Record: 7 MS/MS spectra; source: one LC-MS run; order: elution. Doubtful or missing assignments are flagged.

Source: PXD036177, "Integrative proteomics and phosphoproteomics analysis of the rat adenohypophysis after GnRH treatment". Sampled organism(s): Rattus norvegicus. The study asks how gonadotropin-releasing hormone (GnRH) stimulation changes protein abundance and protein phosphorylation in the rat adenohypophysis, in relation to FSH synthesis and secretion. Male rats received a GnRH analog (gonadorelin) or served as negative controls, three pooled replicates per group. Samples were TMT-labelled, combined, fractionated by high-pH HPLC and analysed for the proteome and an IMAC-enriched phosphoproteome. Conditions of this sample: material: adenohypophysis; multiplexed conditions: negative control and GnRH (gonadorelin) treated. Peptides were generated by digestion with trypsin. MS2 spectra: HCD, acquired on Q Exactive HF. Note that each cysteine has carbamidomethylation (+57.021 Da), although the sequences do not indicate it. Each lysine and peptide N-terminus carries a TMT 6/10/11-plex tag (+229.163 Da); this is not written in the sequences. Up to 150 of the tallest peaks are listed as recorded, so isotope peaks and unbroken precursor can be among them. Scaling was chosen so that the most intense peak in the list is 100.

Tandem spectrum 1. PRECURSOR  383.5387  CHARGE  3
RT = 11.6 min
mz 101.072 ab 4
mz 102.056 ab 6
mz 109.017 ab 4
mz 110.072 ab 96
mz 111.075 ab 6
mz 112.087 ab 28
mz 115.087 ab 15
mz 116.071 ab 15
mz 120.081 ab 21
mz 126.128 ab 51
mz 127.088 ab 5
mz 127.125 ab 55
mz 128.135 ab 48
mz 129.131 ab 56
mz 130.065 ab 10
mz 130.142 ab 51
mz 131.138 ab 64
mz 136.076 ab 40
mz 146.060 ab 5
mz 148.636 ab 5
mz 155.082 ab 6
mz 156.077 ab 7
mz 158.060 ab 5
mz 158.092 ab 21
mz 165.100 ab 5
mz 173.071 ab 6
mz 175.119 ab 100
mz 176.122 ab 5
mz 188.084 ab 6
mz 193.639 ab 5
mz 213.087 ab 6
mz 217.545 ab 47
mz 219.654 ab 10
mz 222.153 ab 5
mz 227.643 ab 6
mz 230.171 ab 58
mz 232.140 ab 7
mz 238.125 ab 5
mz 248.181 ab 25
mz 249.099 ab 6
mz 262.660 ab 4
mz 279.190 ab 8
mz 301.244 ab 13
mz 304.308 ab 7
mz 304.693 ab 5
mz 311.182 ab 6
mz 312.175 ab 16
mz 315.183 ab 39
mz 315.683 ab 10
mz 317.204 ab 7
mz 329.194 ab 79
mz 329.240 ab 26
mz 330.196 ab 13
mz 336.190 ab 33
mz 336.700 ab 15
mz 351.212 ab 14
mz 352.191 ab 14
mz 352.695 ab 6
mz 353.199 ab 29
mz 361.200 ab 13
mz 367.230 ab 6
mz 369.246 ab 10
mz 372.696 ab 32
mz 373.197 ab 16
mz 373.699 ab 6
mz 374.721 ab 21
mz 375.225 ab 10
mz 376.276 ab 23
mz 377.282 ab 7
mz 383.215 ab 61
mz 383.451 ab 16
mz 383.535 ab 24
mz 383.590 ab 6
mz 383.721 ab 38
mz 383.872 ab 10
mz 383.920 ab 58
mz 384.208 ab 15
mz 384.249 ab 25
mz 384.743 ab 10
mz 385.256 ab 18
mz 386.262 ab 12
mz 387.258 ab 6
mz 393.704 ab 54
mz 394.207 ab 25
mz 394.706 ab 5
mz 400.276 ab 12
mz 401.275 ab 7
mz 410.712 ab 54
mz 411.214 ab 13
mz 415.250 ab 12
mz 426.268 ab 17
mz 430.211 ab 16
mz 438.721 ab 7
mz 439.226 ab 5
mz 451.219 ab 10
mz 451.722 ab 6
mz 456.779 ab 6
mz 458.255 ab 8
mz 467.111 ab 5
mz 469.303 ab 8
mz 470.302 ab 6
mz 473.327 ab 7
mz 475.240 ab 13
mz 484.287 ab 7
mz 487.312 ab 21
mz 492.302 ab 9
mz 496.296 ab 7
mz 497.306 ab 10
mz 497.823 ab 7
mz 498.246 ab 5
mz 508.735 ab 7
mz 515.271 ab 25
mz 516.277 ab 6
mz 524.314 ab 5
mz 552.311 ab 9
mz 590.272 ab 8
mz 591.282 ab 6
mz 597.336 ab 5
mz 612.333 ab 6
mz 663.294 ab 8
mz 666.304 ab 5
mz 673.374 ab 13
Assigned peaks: 175.12 = y1 +R; 232.14 = y2 +G; 329.19 = y3 +P; 165.10 = y3++; 222.15 = b2++ +GR; 353.20 = b4++ +FD; 410.71 = b5++ +D; 158.09 = y1-NH3; 311.18 = y3-H2O; 426.27 = b2-NH3; 112.09 = immonium R-NH3; 120.08 = immonium F; 230.17 = whole tag; 126.13 = reporter; 127.13 = reporter; 128.14 = reporter; 129.13 = reporter; 130.14 = reporter; 131.14 = reporter; 176.12 = y1 iso1; 330.20 = y3 iso1; 411.21 = b5++ iso1
ID: GRFDDPGR
ID confidence: 50%

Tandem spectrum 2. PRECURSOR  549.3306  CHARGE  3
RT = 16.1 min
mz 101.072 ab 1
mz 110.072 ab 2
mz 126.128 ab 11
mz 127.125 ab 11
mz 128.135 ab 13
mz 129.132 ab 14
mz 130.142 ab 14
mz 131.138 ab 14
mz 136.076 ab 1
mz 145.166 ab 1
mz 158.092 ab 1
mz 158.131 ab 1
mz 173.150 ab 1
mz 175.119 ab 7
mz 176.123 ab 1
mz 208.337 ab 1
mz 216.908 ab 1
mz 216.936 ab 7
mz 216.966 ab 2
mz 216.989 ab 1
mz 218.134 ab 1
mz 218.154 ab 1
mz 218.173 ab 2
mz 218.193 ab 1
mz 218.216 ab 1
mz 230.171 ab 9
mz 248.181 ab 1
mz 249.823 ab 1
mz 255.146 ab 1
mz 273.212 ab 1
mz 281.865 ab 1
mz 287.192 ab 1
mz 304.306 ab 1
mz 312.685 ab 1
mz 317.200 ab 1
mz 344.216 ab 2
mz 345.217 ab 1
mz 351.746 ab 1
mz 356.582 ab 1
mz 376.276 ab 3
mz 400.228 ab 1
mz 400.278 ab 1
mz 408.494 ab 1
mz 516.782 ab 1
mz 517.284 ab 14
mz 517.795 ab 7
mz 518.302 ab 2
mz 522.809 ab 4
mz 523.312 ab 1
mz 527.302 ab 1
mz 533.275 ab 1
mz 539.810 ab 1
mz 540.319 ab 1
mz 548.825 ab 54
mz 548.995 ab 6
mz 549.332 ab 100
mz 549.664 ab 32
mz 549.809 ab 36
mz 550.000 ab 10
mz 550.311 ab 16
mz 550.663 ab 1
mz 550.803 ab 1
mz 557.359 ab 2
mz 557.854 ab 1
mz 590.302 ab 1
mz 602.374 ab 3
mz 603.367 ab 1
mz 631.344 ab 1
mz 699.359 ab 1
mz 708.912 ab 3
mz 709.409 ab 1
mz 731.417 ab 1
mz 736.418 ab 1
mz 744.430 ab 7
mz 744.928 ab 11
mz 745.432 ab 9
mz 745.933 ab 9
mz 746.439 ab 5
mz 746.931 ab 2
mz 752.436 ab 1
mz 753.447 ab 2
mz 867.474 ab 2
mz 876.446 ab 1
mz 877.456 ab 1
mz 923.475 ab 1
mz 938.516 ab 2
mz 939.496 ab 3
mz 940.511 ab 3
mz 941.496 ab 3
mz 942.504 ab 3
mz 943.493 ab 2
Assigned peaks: 376.28 = y1 +K; 602.37 = y3 +PE; 557.36 = y6++ +GPK; 317.20 = b1 +S; 533.28 = b3 +SE; 590.30 = b4 +G; 522.81 = b6++ +PK; 549.33 = precursor+++; 230.17 = whole tag; 126.13 = reporter; 127.13 = reporter; 128.14 = reporter; 129.13 = reporter; 130.14 = reporter; 131.14 = reporter; 523.31 = b6++ iso1; 549.66 = precursor+++ iso1; 550.00 = precursor+++ iso2
ID: SSEGPKPEK
ID confidence: 55%

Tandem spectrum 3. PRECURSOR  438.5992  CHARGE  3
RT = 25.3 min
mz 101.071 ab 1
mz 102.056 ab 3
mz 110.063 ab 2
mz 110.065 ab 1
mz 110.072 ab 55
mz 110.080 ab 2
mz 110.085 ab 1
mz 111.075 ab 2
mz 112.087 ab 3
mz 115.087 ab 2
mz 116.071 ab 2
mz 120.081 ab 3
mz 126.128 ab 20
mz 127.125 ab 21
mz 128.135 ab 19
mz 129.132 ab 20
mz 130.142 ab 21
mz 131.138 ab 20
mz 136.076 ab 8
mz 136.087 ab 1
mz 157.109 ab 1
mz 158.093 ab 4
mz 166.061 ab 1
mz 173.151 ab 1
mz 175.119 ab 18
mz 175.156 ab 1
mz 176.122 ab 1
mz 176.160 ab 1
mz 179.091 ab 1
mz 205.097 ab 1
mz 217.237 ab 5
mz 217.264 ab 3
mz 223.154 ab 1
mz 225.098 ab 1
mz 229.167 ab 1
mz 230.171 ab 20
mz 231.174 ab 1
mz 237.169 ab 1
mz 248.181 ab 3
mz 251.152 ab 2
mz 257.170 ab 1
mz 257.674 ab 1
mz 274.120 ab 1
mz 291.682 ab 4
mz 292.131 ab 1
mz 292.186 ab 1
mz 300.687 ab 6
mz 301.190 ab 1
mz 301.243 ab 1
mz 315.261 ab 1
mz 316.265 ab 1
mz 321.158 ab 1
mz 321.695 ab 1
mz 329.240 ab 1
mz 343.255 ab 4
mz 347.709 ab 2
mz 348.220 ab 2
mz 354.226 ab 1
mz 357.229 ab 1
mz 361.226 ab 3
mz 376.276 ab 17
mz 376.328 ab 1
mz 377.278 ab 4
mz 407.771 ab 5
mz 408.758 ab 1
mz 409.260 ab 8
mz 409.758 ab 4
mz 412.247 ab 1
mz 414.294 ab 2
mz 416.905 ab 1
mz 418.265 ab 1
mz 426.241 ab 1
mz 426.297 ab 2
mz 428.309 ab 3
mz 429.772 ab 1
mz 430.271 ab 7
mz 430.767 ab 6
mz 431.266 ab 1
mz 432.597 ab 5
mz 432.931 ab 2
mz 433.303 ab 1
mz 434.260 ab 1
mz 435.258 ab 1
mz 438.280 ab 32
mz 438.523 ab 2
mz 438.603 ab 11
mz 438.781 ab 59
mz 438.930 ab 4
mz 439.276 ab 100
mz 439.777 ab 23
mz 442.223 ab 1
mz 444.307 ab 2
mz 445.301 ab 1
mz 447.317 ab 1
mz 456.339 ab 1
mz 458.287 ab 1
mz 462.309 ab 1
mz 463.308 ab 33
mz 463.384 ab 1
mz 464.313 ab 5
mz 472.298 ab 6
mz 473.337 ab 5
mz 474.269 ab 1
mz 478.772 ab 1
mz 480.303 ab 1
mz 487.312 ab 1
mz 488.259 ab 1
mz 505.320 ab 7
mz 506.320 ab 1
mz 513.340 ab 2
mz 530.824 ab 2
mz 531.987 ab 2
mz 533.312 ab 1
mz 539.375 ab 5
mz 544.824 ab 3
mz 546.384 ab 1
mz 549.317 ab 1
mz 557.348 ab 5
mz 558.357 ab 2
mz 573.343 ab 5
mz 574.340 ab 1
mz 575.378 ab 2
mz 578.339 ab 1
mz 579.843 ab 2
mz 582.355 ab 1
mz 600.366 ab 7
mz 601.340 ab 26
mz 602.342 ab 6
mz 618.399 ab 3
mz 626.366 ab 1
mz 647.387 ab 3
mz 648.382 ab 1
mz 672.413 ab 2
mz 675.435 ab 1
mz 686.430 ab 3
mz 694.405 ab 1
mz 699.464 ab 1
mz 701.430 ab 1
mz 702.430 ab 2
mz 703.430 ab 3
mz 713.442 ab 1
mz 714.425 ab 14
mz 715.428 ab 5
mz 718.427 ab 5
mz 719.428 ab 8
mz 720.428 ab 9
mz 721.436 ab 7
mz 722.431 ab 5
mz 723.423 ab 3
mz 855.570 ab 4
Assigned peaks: 376.28 = y1 +K; 463.31 = y2 +S; 600.37 = y3 +H; 300.69 = y3++; 357.23 = y4++ +L; 343.26 = b1 +L; 472.30 = b2 +E; 601.34 = b3 +E; 714.43 = b4 +L; 426.24 = b5++ +H; 445.30 = y2-H2O; 223.15 = y2-H2O++; 582.36 = y3-H2O; 291.68 = y3-H2O++; 348.22 = y4-H2O++; 315.26 = a1; 444.31 = a2; 573.34 = a3; 686.43 = a4; 432.60 = precursor-H2O+++; 438.60 = precursor+++; 225.10 = internal HS; 251.15 = internal LH; 102.06 = immonium E; 110.07 = immonium H; 230.17 = whole tag; 126.13 = reporter; 127.13 = reporter; 128.14 = reporter; 129.13 = reporter; 130.14 = reporter; 131.14 = reporter; 111.08 = immonium H iso1; 231.17 = whole tag iso1; 292.19 = y3-H2O++ iso1; 301.19 = y3++ iso1; 377.28 = y1 iso1; 432.93 = precursor-H2O+++ iso1; 464.31 = y2 iso1; 602.34 = b3 iso1; 715.43 = b4 iso1
ID: LEELHSK
ID confidence: 45%
Also possible: IEEIHSK (confidence 35%)

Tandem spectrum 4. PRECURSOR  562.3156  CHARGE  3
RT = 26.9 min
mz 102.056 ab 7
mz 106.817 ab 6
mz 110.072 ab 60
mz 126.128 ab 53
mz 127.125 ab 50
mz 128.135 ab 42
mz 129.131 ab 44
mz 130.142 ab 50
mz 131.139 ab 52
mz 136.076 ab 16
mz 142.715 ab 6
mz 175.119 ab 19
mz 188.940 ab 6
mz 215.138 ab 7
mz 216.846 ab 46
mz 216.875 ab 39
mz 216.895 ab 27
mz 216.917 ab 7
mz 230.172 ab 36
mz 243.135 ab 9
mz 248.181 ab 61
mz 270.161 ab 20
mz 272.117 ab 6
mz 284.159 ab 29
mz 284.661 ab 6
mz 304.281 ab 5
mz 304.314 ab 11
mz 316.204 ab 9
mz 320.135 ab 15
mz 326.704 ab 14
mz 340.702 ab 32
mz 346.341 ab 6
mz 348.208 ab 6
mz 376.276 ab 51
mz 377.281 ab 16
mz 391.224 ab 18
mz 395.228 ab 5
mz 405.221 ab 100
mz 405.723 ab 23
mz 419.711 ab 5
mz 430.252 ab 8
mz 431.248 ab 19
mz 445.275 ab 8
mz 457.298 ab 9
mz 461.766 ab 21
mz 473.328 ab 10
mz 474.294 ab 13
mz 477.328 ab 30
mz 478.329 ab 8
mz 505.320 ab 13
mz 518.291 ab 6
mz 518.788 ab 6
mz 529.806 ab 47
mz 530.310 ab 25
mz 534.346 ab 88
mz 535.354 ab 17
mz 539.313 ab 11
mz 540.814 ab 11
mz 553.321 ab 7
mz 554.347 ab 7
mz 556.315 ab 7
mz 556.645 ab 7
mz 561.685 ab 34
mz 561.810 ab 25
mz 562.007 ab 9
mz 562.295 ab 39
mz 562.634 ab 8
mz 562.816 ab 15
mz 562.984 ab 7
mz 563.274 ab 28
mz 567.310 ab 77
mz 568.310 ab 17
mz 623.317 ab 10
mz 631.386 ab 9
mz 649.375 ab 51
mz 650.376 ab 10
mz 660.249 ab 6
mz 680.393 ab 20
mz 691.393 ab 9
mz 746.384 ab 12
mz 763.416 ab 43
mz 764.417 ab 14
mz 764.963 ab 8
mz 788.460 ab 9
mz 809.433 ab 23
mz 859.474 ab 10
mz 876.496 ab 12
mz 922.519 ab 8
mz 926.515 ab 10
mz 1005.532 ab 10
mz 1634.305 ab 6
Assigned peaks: no ion series assigned
ID: no peptide assigned

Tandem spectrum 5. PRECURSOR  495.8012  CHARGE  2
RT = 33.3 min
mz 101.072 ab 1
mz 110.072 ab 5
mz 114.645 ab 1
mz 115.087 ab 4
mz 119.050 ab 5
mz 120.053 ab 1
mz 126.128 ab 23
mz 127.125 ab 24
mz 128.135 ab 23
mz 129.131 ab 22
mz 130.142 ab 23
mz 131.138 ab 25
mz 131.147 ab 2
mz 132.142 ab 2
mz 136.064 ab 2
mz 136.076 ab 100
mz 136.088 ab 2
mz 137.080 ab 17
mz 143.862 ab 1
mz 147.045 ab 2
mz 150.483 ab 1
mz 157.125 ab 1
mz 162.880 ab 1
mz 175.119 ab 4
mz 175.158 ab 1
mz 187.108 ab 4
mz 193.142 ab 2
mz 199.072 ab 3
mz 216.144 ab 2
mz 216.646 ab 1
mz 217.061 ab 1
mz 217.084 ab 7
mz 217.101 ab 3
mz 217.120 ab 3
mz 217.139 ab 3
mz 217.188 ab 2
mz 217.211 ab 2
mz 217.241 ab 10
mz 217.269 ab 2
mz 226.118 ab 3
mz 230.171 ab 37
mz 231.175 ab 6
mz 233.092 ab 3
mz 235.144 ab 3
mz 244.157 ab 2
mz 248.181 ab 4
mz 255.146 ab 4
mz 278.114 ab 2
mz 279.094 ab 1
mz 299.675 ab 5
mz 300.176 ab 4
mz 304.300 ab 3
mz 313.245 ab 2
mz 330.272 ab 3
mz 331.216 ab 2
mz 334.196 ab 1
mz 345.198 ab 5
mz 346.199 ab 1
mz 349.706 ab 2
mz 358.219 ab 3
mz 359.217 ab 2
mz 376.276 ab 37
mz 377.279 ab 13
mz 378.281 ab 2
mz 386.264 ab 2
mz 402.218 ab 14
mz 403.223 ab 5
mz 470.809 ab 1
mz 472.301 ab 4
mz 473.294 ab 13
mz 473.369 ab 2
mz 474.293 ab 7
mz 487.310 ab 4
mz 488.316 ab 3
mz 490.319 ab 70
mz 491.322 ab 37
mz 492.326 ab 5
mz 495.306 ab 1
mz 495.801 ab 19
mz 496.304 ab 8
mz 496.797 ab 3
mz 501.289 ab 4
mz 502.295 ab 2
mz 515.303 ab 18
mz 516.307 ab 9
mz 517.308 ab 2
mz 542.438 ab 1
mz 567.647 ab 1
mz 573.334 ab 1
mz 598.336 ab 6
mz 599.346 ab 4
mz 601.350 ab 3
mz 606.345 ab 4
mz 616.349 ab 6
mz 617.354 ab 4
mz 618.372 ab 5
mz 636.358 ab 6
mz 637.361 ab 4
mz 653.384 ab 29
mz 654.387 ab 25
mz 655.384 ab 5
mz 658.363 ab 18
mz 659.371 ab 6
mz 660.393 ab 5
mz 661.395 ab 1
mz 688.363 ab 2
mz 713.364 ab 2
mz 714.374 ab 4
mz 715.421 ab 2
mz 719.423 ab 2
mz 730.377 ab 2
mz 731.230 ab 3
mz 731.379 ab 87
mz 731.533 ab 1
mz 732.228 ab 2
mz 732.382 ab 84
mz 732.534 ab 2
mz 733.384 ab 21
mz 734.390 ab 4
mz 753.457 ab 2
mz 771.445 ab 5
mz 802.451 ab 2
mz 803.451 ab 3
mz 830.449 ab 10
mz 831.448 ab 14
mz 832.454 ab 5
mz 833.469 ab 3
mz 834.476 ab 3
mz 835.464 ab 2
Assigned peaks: no ion series assigned
ID: unknown
A peptide near this m/z would explain some peaks: DGLTDVYNK [z=3] - 376.28 = y1; 402.22 = b2; 490.32 = y2; 515.30 = b3; 616.35 = b4; 653.38 = y3; 731.38 = b5; 830.45 = b6

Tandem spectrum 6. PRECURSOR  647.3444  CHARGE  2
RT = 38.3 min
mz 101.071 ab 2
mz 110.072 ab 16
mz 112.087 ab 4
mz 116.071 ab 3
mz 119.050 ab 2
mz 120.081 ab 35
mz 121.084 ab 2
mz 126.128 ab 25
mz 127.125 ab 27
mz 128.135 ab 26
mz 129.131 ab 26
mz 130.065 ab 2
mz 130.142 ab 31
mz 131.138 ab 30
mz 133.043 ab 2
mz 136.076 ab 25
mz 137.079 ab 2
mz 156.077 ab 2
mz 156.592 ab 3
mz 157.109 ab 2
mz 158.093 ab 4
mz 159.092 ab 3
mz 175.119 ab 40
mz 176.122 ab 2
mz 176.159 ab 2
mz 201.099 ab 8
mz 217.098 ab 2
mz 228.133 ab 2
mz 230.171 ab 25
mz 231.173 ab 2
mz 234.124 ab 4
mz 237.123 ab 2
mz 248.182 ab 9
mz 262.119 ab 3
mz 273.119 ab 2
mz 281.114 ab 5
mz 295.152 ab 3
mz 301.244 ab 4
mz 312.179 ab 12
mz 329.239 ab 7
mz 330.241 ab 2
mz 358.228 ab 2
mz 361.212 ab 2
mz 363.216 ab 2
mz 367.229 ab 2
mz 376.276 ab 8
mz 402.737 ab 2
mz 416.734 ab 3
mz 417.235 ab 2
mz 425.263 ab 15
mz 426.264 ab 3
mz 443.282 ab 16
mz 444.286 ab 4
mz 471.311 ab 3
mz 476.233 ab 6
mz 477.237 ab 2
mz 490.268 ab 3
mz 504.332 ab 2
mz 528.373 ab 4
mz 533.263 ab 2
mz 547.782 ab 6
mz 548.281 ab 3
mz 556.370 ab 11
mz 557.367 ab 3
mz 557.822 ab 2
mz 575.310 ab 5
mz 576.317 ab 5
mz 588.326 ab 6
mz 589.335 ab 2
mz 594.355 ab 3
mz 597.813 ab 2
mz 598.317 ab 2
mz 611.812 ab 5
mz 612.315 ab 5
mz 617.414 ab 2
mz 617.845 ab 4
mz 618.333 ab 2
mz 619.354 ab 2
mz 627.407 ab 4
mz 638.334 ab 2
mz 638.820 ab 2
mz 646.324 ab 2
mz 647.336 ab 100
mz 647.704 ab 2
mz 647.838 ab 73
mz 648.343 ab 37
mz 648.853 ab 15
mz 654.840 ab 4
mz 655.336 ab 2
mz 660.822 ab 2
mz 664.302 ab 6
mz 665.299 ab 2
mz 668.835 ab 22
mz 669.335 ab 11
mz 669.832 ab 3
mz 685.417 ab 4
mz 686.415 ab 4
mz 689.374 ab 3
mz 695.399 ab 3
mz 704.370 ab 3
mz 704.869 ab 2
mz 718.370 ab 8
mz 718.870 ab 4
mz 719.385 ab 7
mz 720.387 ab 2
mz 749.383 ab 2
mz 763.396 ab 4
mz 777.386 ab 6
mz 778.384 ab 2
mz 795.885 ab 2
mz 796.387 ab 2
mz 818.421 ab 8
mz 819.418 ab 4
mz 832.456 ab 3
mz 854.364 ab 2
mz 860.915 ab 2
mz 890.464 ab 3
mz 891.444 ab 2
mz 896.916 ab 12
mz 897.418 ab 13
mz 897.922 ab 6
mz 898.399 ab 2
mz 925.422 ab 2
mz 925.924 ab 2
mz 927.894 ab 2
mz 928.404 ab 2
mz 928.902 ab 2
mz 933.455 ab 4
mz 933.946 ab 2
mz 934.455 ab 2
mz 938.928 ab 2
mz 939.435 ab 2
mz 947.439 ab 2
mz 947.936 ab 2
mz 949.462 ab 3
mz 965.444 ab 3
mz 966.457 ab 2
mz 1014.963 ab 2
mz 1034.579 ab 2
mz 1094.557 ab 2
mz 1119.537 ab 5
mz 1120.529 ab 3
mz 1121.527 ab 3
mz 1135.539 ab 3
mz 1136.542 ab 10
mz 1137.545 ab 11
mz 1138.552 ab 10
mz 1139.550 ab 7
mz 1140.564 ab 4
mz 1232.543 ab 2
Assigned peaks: 175.12 = y1 +R; 618.33 = y5; 719.39 = y6 +T; 965.44 = y8 +MD; 329.24 = b1 +V; 575.31 = b3 +MD; 763.40 = b5 +TS; 949.46 = b6 +W; 157.11 = y1-H2O; 158.09 = y1-NH3; 947.44 = y8-H2O; 301.24 = a1; 638.33 = precursor-H2O++; 638.82 = precursor-NH3++; 112.09 = immonium R-NH3; 159.09 = immonium W; 230.17 = whole tag; 126.13 = reporter; 127.13 = reporter; 128.14 = reporter; 129.13 = reporter; 130.14 = reporter; 131.14 = reporter; 176.12 = y1 iso1; 231.17 = whole tag iso1; 330.24 = b1 iso1; 720.39 = y6 iso1
ID: VMDTSWVAR
ID confidence: 70%

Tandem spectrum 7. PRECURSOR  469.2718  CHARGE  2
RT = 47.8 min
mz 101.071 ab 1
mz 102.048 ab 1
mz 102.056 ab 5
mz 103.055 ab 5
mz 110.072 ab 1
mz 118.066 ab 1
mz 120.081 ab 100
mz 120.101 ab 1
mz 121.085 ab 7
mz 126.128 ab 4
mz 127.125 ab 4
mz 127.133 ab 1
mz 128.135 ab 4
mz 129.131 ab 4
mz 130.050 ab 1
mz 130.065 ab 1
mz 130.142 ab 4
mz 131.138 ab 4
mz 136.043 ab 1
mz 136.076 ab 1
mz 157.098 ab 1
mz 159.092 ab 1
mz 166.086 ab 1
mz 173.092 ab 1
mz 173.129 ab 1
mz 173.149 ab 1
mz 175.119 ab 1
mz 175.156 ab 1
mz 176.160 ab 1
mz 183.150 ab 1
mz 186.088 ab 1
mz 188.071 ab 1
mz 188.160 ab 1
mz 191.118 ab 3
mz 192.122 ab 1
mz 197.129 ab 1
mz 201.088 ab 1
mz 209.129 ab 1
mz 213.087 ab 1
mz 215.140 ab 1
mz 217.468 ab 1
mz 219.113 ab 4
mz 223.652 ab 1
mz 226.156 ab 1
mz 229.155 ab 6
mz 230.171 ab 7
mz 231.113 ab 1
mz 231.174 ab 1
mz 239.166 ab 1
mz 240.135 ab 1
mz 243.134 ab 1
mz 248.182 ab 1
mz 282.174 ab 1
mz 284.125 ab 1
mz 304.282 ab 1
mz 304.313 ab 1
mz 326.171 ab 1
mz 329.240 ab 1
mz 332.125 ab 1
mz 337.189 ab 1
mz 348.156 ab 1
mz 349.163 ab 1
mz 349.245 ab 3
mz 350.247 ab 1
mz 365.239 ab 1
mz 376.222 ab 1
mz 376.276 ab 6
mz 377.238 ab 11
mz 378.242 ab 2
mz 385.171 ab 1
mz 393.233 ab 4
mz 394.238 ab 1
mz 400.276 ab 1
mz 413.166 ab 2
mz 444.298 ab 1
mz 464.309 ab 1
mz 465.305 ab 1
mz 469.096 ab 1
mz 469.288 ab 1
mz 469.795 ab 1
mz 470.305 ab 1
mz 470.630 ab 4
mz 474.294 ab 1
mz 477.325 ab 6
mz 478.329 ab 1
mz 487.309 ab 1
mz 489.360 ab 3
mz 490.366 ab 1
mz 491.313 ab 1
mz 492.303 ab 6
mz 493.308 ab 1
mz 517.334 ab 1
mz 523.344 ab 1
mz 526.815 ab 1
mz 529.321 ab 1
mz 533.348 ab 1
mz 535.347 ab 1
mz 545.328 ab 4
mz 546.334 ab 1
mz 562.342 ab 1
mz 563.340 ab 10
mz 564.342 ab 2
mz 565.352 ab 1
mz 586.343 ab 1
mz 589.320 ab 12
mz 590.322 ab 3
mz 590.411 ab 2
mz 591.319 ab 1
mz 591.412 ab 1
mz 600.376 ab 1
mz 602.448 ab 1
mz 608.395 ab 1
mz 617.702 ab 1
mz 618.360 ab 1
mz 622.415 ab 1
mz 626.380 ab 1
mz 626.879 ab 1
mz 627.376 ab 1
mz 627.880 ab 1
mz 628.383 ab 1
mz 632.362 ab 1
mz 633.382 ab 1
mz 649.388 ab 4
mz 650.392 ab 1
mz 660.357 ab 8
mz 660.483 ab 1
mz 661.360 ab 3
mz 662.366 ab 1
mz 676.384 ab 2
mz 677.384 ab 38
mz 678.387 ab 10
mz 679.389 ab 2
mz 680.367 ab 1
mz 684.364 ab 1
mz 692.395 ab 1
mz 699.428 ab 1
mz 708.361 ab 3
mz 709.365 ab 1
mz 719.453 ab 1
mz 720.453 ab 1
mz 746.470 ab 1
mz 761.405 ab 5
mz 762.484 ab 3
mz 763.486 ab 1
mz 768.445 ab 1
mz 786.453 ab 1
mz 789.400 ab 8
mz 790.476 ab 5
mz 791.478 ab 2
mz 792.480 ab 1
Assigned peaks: no ion series assigned
ID: unknown